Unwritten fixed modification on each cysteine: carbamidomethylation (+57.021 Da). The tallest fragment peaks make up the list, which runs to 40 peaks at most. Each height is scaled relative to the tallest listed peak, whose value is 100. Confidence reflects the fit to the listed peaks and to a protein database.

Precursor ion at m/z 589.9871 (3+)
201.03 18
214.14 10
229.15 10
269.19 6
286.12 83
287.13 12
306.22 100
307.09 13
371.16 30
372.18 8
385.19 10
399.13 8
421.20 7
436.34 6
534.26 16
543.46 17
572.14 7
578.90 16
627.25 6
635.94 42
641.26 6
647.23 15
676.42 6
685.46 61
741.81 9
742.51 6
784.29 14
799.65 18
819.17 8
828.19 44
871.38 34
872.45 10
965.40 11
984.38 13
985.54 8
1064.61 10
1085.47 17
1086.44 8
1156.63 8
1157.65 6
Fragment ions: y2 = 306.22, y3 = 421.20, y4 = 534.26, y5 = 647.23, y7 = 871.38, y7 2+ = 436.34, y9 = 1085.47, y9 2+ = 543.46, y10 = 1156.63, y10 2+ = 578.90, y11 2+ = 635.94, y12 2+ = 685.46, y13 2+ = 741.81, y14 2+ = 799.65, y15 2+ = 828.19, b3 = 286.12, b4 = 399.13, y12-H2O 2+ = 676.42, a4 = 371.16, y6 or b8 = 784.29, y8 or b10 = 984.38, y7 isotope = 872.45, y9 isotope = 1086.44, y10 isotope = 1157.65
Proposed peptides:
  LGDIVNATLSHILDMR, confident
Mods: none
Elemental formula: C76H130N22O24S
Monoisotopic mass: 1766.9349 Da
Precursor mass error: +2.6 ppm
Matched intensity: 80%
Cleavages seen: 12 of 15
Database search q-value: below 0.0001
Order not shown by the fragments: T8-L9, S10-H11, M15-R16

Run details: The material is from Bacillus subtilis subsp. subtilis NCIB 3610 = ATCC 6051 = DSM 10. The sample: strain: NCIB 3610; material: pellicle biofilm cells; time: 28 h. Proteolytic enzyme: trypsin. The data were collected using HCD fragmentation. Expect fragment mass errors of up to 0.5 m/z.